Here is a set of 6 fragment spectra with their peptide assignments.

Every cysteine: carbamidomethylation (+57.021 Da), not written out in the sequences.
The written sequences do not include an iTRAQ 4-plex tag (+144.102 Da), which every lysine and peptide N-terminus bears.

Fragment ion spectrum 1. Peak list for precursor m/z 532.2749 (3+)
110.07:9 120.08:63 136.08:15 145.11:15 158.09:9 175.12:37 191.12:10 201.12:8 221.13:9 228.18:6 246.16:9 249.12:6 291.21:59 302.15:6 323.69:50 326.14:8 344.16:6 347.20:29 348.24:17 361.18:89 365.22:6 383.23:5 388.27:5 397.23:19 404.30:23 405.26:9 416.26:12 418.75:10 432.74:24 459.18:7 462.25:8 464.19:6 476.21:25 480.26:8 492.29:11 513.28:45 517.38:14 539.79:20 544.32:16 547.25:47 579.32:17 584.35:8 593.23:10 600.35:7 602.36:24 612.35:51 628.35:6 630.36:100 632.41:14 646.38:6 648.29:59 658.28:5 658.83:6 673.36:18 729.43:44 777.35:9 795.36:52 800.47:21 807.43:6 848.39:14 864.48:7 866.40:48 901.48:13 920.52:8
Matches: {"TTPSVVAFTADGER": "very high"}
Fragment assignments:
120.08 Imm-F
145.11 whole tag
158.09 y1-NH3
175.12 y1
221.13 FT-CO internal
246.16 b1
249.12 FT internal
344.16 y3-NH3
347.20 b2
361.18 y3
383.23 PSVV internal
416.26 a3
459.18 y4-NH3
476.21 y4
513.28 b4-H2O
547.25 y5
602.36 a5
612.35 b5-H2O
630.36 b5
648.29 y6
729.43 b6
777.35 y7-H2O
795.36 y7
800.47 b7
848.39 y8-H2O
866.40 y8

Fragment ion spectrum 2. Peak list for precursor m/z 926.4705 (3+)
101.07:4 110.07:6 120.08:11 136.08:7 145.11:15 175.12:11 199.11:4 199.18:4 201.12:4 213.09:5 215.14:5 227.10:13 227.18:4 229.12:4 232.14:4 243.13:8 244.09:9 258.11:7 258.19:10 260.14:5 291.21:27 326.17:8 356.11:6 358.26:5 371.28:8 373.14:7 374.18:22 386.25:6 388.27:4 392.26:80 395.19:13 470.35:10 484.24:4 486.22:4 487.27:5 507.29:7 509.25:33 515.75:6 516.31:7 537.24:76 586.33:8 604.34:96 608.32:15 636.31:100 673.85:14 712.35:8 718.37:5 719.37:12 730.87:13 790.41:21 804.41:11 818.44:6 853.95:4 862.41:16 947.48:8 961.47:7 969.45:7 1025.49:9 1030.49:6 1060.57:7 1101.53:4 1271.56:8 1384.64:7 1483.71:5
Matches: {"DNYVPEVSALDQEIIEVDPDTK": "very high"}
Fragment assignments:
101.07 Imm-Q
136.08 Imm-Y
145.11 whole tag
199.11 PE-CO internal
199.18 II-CO internal
201.12 EV-CO internal
213.09 DP internal
215.14 EI-CO internal
227.10 PE internal
227.18 II internal
229.12 EV internal
232.14 a1
243.13 EI internal
244.09 DQ internal
258.11 QE internal
260.14 b1
291.21 y1
326.17 VPE internal
373.14 DQE internal
374.18 b2
392.26 y2
484.24 PEVSA internal
486.22 LDQE internal
507.29 y3
509.25 a3
537.24 b3
586.33 y4-H2O
604.34 y4
608.32 a4
636.31 b4
719.37 y5
818.44 y6
862.41 b6
947.48 y7
961.47 b7
1030.49 b8-H2O
1060.57 y8
1101.53 b9-H2O

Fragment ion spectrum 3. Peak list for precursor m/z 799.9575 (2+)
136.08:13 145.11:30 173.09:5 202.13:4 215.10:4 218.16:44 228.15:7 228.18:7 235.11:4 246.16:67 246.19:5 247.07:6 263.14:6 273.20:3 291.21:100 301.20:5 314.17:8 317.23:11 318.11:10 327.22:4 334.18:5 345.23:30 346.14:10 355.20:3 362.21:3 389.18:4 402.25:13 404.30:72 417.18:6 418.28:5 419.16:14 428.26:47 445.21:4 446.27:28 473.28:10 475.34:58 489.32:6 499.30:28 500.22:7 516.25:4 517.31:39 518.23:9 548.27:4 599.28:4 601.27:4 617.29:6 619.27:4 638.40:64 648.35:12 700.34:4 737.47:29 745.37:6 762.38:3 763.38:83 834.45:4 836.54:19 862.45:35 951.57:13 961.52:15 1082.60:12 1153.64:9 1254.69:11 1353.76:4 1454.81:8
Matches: {"TVTAMDVVYALK": "very high"}
Fragment assignments:
136.08 Imm-Y
145.11 whole tag
173.09 TA internal
215.10 DV internal
218.16 a1
235.11 YA internal
246.16 b1
247.07 MD internal
263.14 VY internal
273.20 y1-H2O
291.21 y1
314.17 DVV internal
317.23 a2
318.11 AMD internal
327.22 b2-H2O
334.18 VYA internal
345.23 b2
346.14 MDV internal
362.21 VVY internal
404.30 y2
417.18 AMDV internal
418.28 a3
419.16 TAMD internal
428.26 b3-H2O
445.21 MDVV internal
446.27 b3
475.34 y3
489.32 a4
499.30 b4-H2O
517.31 b4
638.40 y4
648.35 b5
737.47 y5
745.37 b6-H2O
763.38 b6
834.45 a7
836.54 y6
862.45 b7
951.57 y7
961.52 b8
1082.60 y8
1153.64 y9
1254.69 y10
1353.76 y11

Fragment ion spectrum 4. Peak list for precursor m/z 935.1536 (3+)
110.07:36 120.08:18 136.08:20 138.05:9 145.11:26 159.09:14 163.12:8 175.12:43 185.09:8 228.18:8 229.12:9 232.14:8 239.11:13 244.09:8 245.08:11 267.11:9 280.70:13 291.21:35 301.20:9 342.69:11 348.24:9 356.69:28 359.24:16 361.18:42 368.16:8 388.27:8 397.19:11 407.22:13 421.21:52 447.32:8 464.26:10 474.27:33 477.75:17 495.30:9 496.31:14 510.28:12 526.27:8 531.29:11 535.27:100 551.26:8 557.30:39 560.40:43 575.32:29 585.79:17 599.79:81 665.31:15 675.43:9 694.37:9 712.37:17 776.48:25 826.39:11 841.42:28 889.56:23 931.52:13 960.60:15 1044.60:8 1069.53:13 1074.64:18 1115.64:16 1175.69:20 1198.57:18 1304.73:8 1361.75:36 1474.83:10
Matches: {"SEITHELDEMIGETNALTDIKR": "very high"}
Fragment assignments:
110.07 Imm-H
145.11 whole tag
175.12 y1
229.12 LD internal
232.14 b1
239.11 TH internal
245.08 DE internal
267.11 HE internal
280.70 y3^2
356.69 b5^2
361.18 b2
368.16 THE internal
421.21 b6^2
447.32 y2
474.27 b3
477.75 b7^2
526.27 b8-H2O^2
535.27 b8^2
557.30 b4-H2O
560.40 y3
575.32 b4
599.79 b9^2
665.31 b10^2
675.43 y4
694.37 b5-H2O
712.37 b5
776.48 y5
841.42 b6
889.56 y6
960.60 y7
1069.53 b8
1074.64 y8
1175.69 y9
1198.57 b9
1304.73 y10
1361.75 y11
1474.83 y12

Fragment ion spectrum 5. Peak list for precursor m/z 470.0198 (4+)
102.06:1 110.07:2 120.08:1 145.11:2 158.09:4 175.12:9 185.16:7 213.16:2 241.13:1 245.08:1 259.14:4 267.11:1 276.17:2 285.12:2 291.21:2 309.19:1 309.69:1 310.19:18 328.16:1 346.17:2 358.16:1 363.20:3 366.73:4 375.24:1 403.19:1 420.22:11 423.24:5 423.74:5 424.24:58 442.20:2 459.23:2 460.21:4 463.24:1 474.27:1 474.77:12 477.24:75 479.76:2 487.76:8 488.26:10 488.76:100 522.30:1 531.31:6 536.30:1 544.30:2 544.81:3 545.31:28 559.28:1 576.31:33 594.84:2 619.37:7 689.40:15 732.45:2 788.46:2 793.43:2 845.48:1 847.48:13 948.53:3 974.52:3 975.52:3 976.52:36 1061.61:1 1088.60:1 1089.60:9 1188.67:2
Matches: {"KSDIDEIVLVGGSTR": "very high"}
Fragment assignments:
102.06 Imm-E
145.11 whole tag
158.09 y1-NH3
175.12 y1
185.16 IV-CO internal
213.16 IV internal
245.08 DE internal
259.14 y2-NH3
276.17 y2
310.19 b3^2
346.17 y3-NH3
358.16 IDE internal
363.20 y3
366.73 b4^2
403.19 y4-NH3
420.22 y4
424.24 b5^2
459.23 y5-H2O
460.21 y5-NH3
477.24 y5
479.76 b6-H2O^2
488.76 b6^2
536.30 b7-H2O^2
545.31 b7^2
559.28 y6-NH3
576.31 y6
594.84 b8^2
619.37 b3
689.40 y7
732.45 b4
788.46 y8
847.48 b5
948.53 a6
976.52 b6
1061.61 a7
1089.60 b7
1188.67 b8

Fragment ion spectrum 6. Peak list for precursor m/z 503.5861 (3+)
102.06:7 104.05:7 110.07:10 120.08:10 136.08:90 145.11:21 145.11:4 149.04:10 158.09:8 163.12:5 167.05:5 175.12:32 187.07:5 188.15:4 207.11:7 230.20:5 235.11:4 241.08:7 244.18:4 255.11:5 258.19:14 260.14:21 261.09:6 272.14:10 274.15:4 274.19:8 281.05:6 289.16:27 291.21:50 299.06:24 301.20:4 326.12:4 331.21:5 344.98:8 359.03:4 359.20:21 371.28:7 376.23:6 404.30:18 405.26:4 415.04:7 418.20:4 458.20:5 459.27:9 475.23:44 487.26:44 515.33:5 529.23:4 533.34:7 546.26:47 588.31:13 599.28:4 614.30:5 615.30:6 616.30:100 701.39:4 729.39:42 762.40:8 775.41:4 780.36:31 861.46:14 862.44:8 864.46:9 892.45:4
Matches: {"DVQELYAAGENR": "very high"}
Fragment assignments:
102.06 Imm-E
136.08 Imm-Y
145.11 whole tag
158.09 y1-NH3
175.12 y1
187.07 GE internal
207.11 YA-CO internal
235.11 YA internal
260.14 b1
272.14 y2-NH3
289.16 y2
331.21 a2
359.20 b2
418.20 y3
458.20 y4-NH3
459.27 a3
475.23 y4
487.26 b3
529.23 y5-NH3
546.26 y5
588.31 a4
599.28 b4-NH3
616.30 b4
701.39 a5
729.39 b5
780.36 y7
864.46 a6
892.45 b6

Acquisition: Sample organism: Mus musculus. Conditions of this sample: material: sperm; itraq mix: Cmtm4 knockout and wild type. The protease used was trypsin. Source instrument: Q Exactive.